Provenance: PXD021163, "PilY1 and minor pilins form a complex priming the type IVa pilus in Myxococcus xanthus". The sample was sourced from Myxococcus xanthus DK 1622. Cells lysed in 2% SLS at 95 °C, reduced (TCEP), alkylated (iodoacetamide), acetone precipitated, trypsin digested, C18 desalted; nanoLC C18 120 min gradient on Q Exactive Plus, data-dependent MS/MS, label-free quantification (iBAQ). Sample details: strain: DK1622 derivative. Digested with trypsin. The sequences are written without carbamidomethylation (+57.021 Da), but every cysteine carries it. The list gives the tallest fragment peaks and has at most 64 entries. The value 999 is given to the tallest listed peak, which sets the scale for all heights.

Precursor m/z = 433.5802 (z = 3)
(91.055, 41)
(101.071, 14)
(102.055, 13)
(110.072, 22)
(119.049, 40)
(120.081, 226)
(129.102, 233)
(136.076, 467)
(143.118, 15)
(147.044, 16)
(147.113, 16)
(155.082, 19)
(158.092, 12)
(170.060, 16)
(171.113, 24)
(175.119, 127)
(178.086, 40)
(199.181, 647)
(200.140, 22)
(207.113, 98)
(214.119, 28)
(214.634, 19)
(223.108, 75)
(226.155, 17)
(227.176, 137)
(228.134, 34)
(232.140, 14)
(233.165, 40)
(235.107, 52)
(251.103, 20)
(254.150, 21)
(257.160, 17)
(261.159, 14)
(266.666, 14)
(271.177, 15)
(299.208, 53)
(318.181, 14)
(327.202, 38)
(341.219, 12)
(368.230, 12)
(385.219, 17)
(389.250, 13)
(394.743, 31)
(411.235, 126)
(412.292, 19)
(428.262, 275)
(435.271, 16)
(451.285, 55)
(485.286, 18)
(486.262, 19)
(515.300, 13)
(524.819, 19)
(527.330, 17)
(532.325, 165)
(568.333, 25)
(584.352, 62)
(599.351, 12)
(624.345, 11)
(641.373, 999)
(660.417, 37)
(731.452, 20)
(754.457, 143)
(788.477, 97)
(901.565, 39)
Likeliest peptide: YSFLGAKPFLR [0.99]
Modifications: none | Chemical formula: C64H95N15O14 | Calculated mass: 1297.7183 Da | Backbone bonds with an ion: 9 of 10 | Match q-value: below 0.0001 | Protein: Para-aminobenzoate synthase, component I (MXAN_1590, Q1DBY1) | Residues: 66-76 | Organism: Myxococcus xanthus | Neutral mass: 1297.719 Da
Ion assignments: 175.119 = y1, 435.271 = y3, 532.325 = y4, 266.666 = y4²⁺, 660.417 = y5, 731.452 = y6, 788.477 = y7, 394.743 = y7²⁺, 901.565 = y8, 451.285 = y8²⁺, 524.819 = y9²⁺, 568.333 = y10²⁺, 251.103 = b2, 158.092 = y1-NH3, 271.177 = y2-NH3, 515.300 = y4-NH3, 223.108 = a2, 257.160 = int(GAK), 318.181 = int(FLG), 120.081 = immonium F, 136.076 = immonium Y